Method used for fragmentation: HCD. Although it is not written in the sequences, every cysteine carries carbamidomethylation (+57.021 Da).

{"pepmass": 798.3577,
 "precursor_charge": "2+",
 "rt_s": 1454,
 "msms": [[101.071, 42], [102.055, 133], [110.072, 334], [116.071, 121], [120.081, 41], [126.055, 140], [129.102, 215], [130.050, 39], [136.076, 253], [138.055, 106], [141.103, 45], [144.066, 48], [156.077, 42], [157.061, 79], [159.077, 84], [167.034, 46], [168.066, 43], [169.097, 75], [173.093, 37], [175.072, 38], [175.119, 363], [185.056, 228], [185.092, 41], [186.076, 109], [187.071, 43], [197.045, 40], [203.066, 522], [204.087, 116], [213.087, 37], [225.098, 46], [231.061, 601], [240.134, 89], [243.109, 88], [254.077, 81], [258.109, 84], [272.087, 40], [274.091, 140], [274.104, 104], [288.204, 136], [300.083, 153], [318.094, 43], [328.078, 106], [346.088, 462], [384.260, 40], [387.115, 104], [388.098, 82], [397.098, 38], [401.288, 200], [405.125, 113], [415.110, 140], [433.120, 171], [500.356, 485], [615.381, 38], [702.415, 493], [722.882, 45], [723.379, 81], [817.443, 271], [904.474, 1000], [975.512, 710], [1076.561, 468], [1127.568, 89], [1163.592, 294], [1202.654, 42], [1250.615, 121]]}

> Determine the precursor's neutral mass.
It comes to 1594.701 Da, via (m/z − 1.00728) × 2.

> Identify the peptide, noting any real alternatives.
- DDDSSTASDSDVLIR (confidence 99%)

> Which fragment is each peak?
904.474 -> y(8); 975.512 -> y(9); 231.061 -> b(2); 203.066 -> a(2); 702.415 -> y(6); 500.356 -> y(4); 1076.561 -> y(10); 346.088 -> b(3); 175.119 -> y(1); 1163.592 -> y(11); 817.443 -> y(7); 401.288 -> y(3); 433.120 -> b(4); 415.110 -> b(4)-18; 288.204 -> y(2); 1250.615 -> y(12); 405.125 -> a(4); 328.078 -> b(3)-18; 274.104 -> internal-ASD; 159.077 -> internal-AS; 157.061 -> internal-SS-18; 318.094 -> a(3); 384.260 -> y(3)-17; 175.072 -> internal-SS; 615.381 -> y(5); 173.093 -> internal-TA

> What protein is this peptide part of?
Transmembrane protein 104 (TMEM104, Q8NE00), residues 87 to 101.

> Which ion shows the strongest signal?
At m/z 904.474 the ion is y(8), which denotes the last 8 residues (SDSDVLIR), charge 1+.